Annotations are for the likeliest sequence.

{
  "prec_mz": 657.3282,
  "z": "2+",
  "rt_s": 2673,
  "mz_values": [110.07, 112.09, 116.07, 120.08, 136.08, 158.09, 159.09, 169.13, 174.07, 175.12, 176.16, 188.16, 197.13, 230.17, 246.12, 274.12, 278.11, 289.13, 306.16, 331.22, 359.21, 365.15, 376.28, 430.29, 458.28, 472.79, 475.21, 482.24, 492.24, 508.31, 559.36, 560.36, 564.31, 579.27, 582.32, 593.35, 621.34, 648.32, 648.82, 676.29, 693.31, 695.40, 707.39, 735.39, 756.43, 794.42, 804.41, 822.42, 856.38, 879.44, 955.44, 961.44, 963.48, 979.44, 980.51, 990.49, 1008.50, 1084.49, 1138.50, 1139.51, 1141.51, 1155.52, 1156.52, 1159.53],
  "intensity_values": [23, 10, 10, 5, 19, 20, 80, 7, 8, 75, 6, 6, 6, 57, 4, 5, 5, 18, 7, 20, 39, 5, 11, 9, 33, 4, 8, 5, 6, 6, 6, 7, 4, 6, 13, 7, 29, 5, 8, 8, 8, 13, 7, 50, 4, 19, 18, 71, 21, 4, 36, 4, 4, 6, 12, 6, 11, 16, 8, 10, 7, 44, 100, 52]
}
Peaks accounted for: 175.12 y1 +R, 306.16 y2 +M, 492.24 y3 +W, 579.27 y4 +S, 693.31 y5 +N, 856.38 y6 +Y, 955.44 y7 +V, 359.21 b1 +[TMT6plex]-E, 458.28 b2 +V, 621.34 b3 +Y, 735.39 b4 +N, 822.42 b5 +S, 1008.50 b6 +W, 158.09 y1-NH3, 289.13 y2-NH3, 475.21 y3-NH3, 676.29 y5-NH3, 804.41 b5-H2O, 990.49 b6-H2O, 331.22 a1, 430.29 a2, 593.35 a3, 707.39 a4, 794.42 a5, 980.51 a6, 648.32 precursor-H2O++, 648.82 precursor-NH3++, 246.12 int SW-CO, 274.12 int SW, 278.11 int YN, 365.15 int YNS, 112.09 R-NH3 immonium, 136.08 Y immonium, 159.09 W immonium, 230.17 cleaved tag
Top hit: [TMT6plex]-EVYNSWMR
Probability: 99%
Mods: a TMT 6/10/11-plex tag on the N-terminus
Formula: C56[13C]4H89N14[15N]O16S
Precursor mass error: -1.4 ppm
Matched intensity: 65%
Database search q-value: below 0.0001
From protein: Peroxisomal trans-2-enoyl-CoA reductase (Pecr, Q99MZ7)
Position in protein: 141-148

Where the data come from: This one is from Mus musculus. Conditions of this sample: strain: C57BL/6N; sex: male and female mixed in TMT set. Digestion was done with trypsin. Acquisition details: instrument Orbitrap Exploris 240, fragmentation HCD.